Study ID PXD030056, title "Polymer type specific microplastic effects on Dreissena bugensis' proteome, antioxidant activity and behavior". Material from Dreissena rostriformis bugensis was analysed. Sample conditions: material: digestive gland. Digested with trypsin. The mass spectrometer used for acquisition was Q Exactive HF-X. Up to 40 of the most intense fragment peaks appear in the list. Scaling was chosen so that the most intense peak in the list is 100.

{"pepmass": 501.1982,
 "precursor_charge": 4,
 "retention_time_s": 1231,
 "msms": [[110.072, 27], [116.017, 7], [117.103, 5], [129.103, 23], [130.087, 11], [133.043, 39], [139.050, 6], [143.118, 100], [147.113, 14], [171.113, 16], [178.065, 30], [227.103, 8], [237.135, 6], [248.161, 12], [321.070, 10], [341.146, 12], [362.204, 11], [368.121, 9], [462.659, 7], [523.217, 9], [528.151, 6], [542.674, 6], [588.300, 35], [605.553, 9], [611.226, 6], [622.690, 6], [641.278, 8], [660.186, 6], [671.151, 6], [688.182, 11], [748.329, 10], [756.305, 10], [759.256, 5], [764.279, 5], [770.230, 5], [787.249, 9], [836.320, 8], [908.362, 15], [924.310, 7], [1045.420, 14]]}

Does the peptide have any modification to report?
Yes, the peptide is modified: carbamidomethylation on C3, carbamidomethylation on C4, carbamidomethylation on C10 and carbamidomethylation on C11.

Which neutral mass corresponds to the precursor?
2000.764 Da, where the mass equals 4 times (m/z − 1.00728).

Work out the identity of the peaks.
ion	m/z
y1	147.113
y2	248.161
y3	362.204
y5	588.300
y6	748.329
y7	908.362
y8	1045.420
y8++	523.217
y10++	641.278
y12++	756.305
y13++	836.320
y14+++	611.226
b2	171.113
y1-H2O	129.103
y1-NH3	130.087
a2	143.118
internal PE	227.103
internal HV	237.135
internal C(+57.02)C(+57.02)	321.070
internal PEN	341.146
internal DDH	368.121
internal C(+57.02)DDH	528.151
immonium H	110.072
immonium C(cam)	133.043

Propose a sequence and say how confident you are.
AVC(+57.02)C(+57.02)DDHVHC(+57.02)C(+57.02)PENTK, very high